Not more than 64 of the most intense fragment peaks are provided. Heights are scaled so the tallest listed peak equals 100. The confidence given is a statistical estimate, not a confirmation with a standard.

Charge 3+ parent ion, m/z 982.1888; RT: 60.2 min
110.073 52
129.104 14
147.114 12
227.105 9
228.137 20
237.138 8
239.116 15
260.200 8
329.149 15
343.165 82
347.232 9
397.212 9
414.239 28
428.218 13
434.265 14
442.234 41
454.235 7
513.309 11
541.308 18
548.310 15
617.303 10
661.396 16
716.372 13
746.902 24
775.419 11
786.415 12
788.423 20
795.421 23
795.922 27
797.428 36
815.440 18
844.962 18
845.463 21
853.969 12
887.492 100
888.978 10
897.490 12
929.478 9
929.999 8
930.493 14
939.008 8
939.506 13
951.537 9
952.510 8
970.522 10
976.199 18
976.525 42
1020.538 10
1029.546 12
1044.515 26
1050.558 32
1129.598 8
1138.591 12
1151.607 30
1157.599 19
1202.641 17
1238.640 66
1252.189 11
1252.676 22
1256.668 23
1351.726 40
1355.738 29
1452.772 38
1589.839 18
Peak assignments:
147.114  y1 +K
260.200  y2 +I
347.232  y3 +S
434.265  y4 +S
548.310  y5 +N
661.396  y6 +L
887.492  y8 +PE
1050.558  y9 +Y
1151.607  y10 +T
1238.640  y11 +S
1351.726  y12 +L
1452.772  y13 +T
1589.839  y14 +H
795.421  y14²⁺
844.962  y15²⁺ +V
1138.591  y20²⁺
1202.641  y21²⁺ +K
228.137  b2 +LN
343.165  b3 +D
442.234  b4 +V
541.308  b5 +V
929.478  b8 +KEM
1044.515  b9 +D
1157.599  b10 +I
1256.668  b11 +V
1355.738  b12 +V
746.902  b13²⁺ +H
797.428  b14²⁺ +T
853.969  b15²⁺ +L
897.490  b16²⁺ +S
1029.546  b18²⁺ +TY
129.104  y1-H2O
786.415  y14-H2O²⁺
788.423  b14-H2O²⁺
845.463  b15-NH3²⁺
888.978  b16-NH3²⁺
939.008  b17-H2O²⁺
939.506  b17-NH3²⁺
1020.538  b18-H2O²⁺
414.239  a4
513.309  a5
1129.598  a10
976.199  p-H2O³⁺
976.525  p-NH3³⁺
227.105  PE internal
237.138  VH internal
239.116  HT internal
329.149  NDV internal
428.218  NDVV internal
454.235  PELN internal
110.073  immonium H
795.922  y14²⁺ M+1
Best candidate: LNDVVKEMDIVVHTLSTYPELNSSIK (confidence 0.99)
Mods: none; Mass error: +6.2 ppm; Matched intensity: 89%; Protein match: Vacuolar protein sorting-associated protein 26B (VPS26B, Q4G0F5); Protein's organism: Homo sapiens; Precursor neutral mass: 2943.545 Da; Stretches of unproven order: L1-N2, E7-M8, P19-E20

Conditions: organism=Homo sapiens. Proteins were proteolysed with trypsin. The fragmentation method was HCD.